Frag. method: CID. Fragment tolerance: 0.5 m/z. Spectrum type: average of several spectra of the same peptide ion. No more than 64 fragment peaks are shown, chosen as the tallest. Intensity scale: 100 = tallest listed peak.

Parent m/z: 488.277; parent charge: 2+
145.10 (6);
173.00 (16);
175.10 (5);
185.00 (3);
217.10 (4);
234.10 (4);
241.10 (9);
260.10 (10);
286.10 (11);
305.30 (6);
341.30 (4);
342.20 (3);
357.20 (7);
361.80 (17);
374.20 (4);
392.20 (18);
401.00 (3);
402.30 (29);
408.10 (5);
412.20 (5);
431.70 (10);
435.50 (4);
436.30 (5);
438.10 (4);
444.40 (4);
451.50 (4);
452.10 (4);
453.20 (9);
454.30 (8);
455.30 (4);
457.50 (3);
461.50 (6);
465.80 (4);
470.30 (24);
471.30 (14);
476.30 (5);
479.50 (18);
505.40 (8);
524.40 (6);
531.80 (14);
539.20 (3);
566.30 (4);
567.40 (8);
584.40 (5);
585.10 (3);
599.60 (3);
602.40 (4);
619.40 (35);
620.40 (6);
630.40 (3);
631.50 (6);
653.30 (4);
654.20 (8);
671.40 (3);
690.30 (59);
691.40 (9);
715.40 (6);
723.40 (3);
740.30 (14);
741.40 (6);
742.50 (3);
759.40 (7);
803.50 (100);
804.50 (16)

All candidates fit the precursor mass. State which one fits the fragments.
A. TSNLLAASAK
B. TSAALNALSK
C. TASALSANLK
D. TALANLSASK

It's D: TALANLSASK. The b and y ion matches total 3 for A, 5 for B, 8 for C and 16 for D.

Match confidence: 99%
Fragment matches: 145.10 [a2], 173.00 [b2], 217.10 [y2-NH3], 234.10 [y2], 286.10 [b3], 305.30 [y3], 357.20 [b4], 374.20 [y4-H2O], 392.20 [y4], 402.30 [y8^2+], 453.20 [b5-H2O], 479.50 [parent-H2O^2+], 505.40 [y5], 566.30 [b6-H2O], 567.40 [b6-NH3], 584.40 [b6], 602.40 [y6-NH3], 619.40 [y6], 620.40 [y6 iso1], 653.30 [b7-H2O], 671.40 [b7], 690.30 [y7], 691.40 [y7 iso1], 803.50 [y8], 804.50 [y8 iso1]